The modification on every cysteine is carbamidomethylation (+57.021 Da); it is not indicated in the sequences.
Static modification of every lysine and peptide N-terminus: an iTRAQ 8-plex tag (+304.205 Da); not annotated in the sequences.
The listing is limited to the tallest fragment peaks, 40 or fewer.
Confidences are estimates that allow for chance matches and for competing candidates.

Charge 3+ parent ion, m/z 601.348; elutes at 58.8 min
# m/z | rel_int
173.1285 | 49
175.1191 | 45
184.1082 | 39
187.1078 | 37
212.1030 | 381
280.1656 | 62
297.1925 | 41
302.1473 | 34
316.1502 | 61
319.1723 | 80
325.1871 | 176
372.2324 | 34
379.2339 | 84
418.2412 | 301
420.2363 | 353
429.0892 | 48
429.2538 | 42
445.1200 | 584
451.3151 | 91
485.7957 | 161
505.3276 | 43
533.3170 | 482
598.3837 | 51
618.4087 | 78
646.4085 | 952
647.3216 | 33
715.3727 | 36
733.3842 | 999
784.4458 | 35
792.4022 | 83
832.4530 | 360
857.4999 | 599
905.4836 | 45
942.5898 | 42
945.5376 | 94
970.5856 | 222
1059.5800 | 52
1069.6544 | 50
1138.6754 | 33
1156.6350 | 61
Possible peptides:
- DILPNLVSLDVSGR (very strong)
PTMs: only the fixed ones; Calculated mass: 1801.0252 Da; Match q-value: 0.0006; Observed mass: 1801.022 Da
Assignments: 733.3842 -> y7; 646.4085 -> b3; 857.4999 -> b5; 212.1030 -> int PN; 832.4530 -> y8; 420.2363 -> b1; 418.2412 -> y4; 970.5856 -> b6; 325.1871 -> int LPN; 945.5376 -> y9; 319.1723 -> y3; 618.4087 -> a3; 316.1502 -> int SLD; 1156.6350 -> y11; 1059.5800 -> y10; 1069.6544 -> b7; 175.1191 -> y1; 505.3276 -> a2; 942.5898 -> a6; 184.1082 -> int PN-CO; 187.1078 -> int VS; 715.3727 -> y7-H2O; 302.1473 -> y3-NH3; 1138.6754 -> b8-H2O

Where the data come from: The sample comes from Rattus rattus. Sample details: material: INS-1E insulinoma cells; strain: INS-1E. Digestion protease: trypsin. Fragmentation: HCD; instrument: LTQ Orbitrap Velos.